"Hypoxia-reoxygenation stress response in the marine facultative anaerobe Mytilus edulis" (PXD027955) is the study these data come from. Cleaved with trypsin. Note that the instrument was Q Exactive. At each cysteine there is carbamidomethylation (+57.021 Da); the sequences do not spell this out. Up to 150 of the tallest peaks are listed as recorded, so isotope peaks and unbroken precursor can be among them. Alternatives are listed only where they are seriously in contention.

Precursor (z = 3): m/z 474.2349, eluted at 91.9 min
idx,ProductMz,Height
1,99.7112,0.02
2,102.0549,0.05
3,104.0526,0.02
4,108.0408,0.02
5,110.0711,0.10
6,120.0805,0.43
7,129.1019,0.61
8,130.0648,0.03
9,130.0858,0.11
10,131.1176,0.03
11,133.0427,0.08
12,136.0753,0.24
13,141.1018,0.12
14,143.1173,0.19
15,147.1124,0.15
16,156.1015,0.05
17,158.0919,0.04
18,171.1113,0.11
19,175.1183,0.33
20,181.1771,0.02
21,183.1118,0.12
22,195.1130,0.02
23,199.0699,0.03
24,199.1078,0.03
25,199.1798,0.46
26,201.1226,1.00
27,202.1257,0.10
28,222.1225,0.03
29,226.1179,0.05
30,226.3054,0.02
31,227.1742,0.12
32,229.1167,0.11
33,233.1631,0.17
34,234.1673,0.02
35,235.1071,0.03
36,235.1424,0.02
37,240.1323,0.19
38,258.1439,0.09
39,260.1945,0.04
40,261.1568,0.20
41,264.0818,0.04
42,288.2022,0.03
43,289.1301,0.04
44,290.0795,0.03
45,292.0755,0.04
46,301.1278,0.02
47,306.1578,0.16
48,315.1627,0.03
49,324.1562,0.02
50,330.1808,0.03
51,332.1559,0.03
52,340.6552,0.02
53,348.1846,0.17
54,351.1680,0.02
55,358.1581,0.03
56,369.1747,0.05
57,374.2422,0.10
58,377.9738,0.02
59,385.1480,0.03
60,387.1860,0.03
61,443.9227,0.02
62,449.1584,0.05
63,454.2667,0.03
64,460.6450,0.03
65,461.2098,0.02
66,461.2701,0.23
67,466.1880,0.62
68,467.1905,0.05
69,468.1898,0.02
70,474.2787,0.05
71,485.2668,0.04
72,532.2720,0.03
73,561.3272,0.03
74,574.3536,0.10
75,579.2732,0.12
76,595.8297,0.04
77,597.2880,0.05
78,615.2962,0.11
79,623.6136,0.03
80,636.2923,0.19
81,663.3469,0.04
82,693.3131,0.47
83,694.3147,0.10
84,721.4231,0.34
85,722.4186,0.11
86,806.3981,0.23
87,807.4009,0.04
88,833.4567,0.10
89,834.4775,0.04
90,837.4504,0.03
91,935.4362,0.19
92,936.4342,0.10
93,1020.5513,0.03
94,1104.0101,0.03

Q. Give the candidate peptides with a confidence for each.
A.
- DLEKELGGLCMR [0.99]

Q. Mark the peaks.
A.
102.0549 immonium E
104.0526 immonium M
133.0427 immonium C(cam)
158.0919 y1-17
175.1183 y1
201.1226 a2
202.1257 a2 M+1
229.1167 b2
289.1301 y2-17
306.1578 y2
358.1581 b3
369.1747 int. EKE-18
387.1860 int. EKE
449.1584 y3-17
466.1880 y3
467.1905 y3 M+1
468.1898 y3 M+2
532.2720 y9^2
579.2732 y4
597.2880 b5-18
615.2962 b5
636.2923 y5
693.3131 y6
694.3147 y6 M+1
806.3981 y7
807.4009 y7 M+1
935.4362 y8
936.4342 y8 M+1

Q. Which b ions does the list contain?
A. b2, b3 and b5.

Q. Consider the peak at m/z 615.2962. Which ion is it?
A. The signal at m/z 615.2962 is annotated b5: the first 5 residues (DLEKE), charge 1+.